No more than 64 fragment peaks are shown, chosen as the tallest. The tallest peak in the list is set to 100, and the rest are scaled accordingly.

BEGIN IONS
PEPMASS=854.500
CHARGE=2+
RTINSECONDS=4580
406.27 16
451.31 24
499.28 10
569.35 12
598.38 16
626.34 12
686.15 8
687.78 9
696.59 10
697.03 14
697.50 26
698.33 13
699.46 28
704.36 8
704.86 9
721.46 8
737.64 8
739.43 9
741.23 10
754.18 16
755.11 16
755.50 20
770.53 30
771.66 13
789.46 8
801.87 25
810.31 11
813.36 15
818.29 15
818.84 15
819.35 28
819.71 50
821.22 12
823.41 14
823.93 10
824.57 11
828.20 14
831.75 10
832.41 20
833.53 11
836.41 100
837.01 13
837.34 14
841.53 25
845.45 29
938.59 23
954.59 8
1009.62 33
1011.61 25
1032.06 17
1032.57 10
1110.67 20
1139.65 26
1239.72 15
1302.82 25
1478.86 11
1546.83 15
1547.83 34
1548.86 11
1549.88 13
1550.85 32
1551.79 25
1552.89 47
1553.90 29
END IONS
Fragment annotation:
406.27 → b1
451.31 → y1
569.35 → b2
598.38 → y2 or a3
626.34 → b3
697.50 → b4
698.33 → b4 13C
699.46 → y3
770.53 → y4
771.66 → y4 13C
841.53 → y5
845.45 → p-H2O^2+
938.59 → b7
954.59 → y6
1009.62 → b8
1011.61 → y7
1110.67 → b9
1139.65 → y9
1239.72 → b10-H2O
1302.82 → y10
Leading candidate: (tmtpro)-TYGAGLAATFK(tmtpro)
How sure: secure
PTMs: a TMTpro tag on the N-terminus and a TMTpro tag on K11
Theoretical neutral mass: 1706.9853 Da
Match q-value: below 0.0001
Order not shown by the fragments: none

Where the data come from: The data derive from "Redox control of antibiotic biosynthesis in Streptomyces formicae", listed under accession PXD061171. Species sampled: Streptomyces formicae. The sample: material: whole-cell biomass; medium: SFM agar; time: 5 days growth. Peptides were produced with trypsin as the protease. The instrument was Orbitrap Eclipse, and the fragmentation method was CID. Low-resolution MS/MS; allow 0.5 m/z on fragment masses.